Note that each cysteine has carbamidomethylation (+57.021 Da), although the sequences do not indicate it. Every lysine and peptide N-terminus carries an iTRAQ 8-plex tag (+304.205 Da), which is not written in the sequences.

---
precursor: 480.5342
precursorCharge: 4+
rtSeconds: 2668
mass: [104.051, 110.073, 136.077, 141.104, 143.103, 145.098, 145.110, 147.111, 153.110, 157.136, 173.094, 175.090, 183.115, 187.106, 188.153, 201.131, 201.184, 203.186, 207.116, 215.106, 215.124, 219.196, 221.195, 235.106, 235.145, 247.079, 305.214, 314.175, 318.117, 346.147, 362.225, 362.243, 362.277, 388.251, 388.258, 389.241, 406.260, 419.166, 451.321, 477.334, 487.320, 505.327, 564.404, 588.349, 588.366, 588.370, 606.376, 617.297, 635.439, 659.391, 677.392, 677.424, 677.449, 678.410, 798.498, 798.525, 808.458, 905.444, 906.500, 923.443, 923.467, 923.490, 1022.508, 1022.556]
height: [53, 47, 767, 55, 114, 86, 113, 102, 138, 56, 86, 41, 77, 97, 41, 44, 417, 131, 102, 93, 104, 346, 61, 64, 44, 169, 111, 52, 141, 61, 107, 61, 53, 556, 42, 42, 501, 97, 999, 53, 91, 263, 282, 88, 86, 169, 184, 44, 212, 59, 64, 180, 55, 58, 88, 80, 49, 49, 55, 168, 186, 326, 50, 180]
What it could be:
1. TVTAMDVVYALK (confidence 0.99)
Modified residues: only the fixed ones
Formula: C73[13C]14H147N19[15N]2O24S
Calculated mass: 1918.1059 Da
Share of listed intensity explained: 50%
Backbone bonds with an ion: 11 of 11
Neutral mass: 1918.108 Da
Order not fixed by the main ion series: none
Annotated peaks:
104.051  immonium M
136.077  immonium Y
145.098  int(TA-CO)
173.094  int(TA)
235.106  int(YA)
305.214  intact tag
406.260  b1+
451.321  y1+
477.334  a2+
487.320  b2-H2O+
505.327  b2+
564.404  y2+
588.366  b3-H2O+
606.376  b3+
635.439  y3+
659.391  b4-H2O+
677.424  b4+
798.498  y4+
808.458  b5+
923.490  b6+
1022.556  b7+

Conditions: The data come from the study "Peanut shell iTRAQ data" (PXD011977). This one is from Arachis hypogaea. Sample conditions: run type: fraction series; material: shell; extract: high-pH reversed-phase peptide fraction; itraq channels: mixed treatment conditions. The protease here was trypsin. Data acquired on TripleTOF 5600.